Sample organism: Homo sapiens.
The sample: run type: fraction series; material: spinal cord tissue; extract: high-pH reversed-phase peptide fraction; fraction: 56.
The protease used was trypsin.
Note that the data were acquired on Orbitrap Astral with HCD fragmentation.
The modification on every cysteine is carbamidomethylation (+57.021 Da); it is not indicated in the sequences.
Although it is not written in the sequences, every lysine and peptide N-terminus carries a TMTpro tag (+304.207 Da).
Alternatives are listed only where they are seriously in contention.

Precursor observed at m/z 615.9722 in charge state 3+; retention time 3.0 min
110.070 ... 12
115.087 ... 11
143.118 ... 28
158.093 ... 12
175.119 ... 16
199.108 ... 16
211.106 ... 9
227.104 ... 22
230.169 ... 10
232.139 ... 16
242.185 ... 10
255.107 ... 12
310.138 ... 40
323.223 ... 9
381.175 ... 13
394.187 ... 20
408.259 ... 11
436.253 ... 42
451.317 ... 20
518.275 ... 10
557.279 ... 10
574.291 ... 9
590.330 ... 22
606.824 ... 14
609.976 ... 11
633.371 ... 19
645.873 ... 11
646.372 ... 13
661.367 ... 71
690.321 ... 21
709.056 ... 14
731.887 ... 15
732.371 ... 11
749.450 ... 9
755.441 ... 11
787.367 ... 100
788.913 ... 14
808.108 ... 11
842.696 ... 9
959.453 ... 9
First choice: MPGAPETAPGDGAGASR (0.99)
Error: -3.5 ppm
Species: Homo sapiens
Stretches of unproven order: P2-G3, P5-E6, T7-A8, G10-D11, G12-S16
Peaks accounted for: 158.093 = y1-NH3, 175.119 = y1, 199.108 = internal-PE-CO, 227.104 = internal-PE, 394.187 = y9++, 408.259 = a1, 436.253 = b1, 518.275 = y6, 590.330 = b3, 609.976 = prec-H2O+++, 633.371 = a4, 661.367 = b4, 690.321 = y8, 787.367 = y9, 959.453 = y11